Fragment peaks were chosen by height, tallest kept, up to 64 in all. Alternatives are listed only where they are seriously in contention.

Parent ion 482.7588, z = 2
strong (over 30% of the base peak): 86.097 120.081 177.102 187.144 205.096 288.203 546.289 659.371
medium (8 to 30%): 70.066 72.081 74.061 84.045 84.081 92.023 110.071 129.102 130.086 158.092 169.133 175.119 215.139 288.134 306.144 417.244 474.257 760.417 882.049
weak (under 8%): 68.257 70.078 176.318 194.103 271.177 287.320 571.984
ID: GFTLEEIR (99%)
Modifications: none
Elemental formula: C43H69N11O14
Calculated mass: 963.5025 Da
Precursor error: +0.5 ppm
Matched intensity: 80%
Bond coverage: 6 of 7
Protein: 60S ribosomal protein L13 (LOC103506989, Q0PXV2)
Order not fixed by the main ion series: G1-F2
Explained peaks: 74.061 is imm T | 84.045 is imm E-H2O | 86.097 is imm L/I | 120.081 is imm F | 158.092 is y1-NH3 | 175.119 is y1 | 177.102 is a2 | 187.144 is int TL-CO | 205.096 is b2 | 215.139 is int TL | 271.177 is y2-NH3 | 288.134 is b3-H2O | 288.203 is y2 | 306.144 is b3 | 417.244 is y3 | 546.289 is y4 | 659.371 is y5 | 760.417 is y6

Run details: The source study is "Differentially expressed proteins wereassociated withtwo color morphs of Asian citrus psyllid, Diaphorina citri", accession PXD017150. The biological material was derived from Diaphorina citri. Protein cleavage by trypsin. MS/MS acquired on Q Exactive.